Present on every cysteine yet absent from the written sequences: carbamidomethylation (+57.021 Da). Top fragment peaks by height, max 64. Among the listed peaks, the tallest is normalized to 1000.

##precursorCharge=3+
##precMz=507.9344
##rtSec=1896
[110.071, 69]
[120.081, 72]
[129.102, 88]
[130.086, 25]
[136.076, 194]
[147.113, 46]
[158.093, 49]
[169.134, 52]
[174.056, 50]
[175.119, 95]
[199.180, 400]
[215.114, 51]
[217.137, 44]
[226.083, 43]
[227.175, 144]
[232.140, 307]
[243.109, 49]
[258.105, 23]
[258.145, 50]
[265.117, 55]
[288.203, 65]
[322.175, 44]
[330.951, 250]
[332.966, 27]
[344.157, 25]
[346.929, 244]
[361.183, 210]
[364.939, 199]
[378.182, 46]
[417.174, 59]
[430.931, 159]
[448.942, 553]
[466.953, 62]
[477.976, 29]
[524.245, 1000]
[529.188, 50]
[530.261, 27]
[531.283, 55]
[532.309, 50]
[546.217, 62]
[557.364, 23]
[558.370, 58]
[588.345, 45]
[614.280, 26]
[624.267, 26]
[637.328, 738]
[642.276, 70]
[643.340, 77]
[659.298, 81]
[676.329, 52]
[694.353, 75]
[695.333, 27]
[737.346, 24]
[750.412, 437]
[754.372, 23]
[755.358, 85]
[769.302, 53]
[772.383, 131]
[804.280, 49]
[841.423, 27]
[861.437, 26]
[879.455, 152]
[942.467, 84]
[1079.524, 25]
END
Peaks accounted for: 175.119 -> y_1 +R | 232.140 -> y_2 +G | 361.183 -> y_3 +E | 524.245 -> y_4 +Y | 637.328 -> y_5 +I | 750.412 -> y_6 +L | 879.455 -> y_7 +E | 227.175 -> b_2 +II | 643.340 -> b_6 | 772.383 -> b_7 +E | 158.093 -> y_1-NH3 | 215.114 -> y_2-NH3 | 344.157 -> y_3-NH3 | 861.437 -> y_7-H2O | 754.372 -> b_7-H2O | 755.358 -> b_7-NH3 | 199.180 -> a_2 | 243.109 -> int(NQ) | 258.105 -> int(QE) | 417.174 -> int(SSNQ) | 136.076 -> imm. Y
Putative peptide: IISSNQELIYEGR - confident, 99%
Chemical formula: C66H108N18O23
Theoretical neutral mass: 1520.7835 Da
Mass error: -1.4 ppm
Cleavages seen: 8 of 12
Residues whose order the peaks leave open: S3-Q6

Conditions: Organism of origin: Homo sapiens. The digestion used trypsin. Peptides were fragmented with HCD.